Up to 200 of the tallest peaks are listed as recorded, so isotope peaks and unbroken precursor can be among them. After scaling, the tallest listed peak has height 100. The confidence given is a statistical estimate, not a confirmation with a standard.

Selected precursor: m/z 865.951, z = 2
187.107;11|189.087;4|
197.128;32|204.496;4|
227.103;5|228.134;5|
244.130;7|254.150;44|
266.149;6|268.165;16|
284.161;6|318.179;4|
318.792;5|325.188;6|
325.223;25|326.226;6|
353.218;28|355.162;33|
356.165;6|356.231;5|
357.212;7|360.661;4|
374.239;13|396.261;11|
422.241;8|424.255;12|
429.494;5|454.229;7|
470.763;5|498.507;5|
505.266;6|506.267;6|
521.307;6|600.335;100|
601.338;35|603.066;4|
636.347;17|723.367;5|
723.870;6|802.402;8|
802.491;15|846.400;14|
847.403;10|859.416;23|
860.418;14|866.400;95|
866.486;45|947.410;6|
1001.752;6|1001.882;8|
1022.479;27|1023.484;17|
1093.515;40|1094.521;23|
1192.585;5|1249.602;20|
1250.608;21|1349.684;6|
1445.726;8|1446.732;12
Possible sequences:
1. VSVPVGVAYGSDPEQVK, 99%
PTMs: none | Elemental formula: C77H123N19O26 | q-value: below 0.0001 | Species: Chlorobaculum tepidum | Precursor neutral mass: 1729.887 Da | Residues the ladder does not order: V1-S2, P4-V5, S11-D12, P13-E14, Q15-K17
Assigned peaks: [(187.107, "b2"), (197.128, "int. VP"), (227.103, "int. PE"), (228.134, "int. QV"), (254.150, "int. PVG"), (266.149, "int. SVP-18"), (268.165, "b3-18"), (284.161, "int. SVP"), (353.218, "int. VPVG"), (355.162, "int. PEQ"), (356.165, "int. PEQ 13C"), (356.231, "y3-18"), (357.212, "y3-17"), (374.239, "y3"), (424.255, "int. PVGVA"), (454.229, "int. PEQV"), (521.307, "b6-18"), (600.335, "y5"), (601.338, "y5 13C"), (723.367, "y14(2+)"), (723.870, "y14(2+) 13C"), (802.402, "y7"), (859.416, "y8"), (860.418, "y8 13C"), (1022.479, "y9"), (1023.484, "y9 13C"), (1093.515, "y10"), (1094.521, "y10 13C"), (1192.585, "y11"), (1249.602, "y12"), (1250.608, "y12 13C"), (1445.726, "y14"), (1446.732, "y14 13C")]

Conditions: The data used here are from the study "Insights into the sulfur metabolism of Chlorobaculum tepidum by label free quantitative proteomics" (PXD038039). The sample derives from Chlorobaculum tepidum TLS. The sample: material: whole cell lysate; time: 20 hours post incubation. Digestion enzyme: trypsin. Fragmentation type: HCD.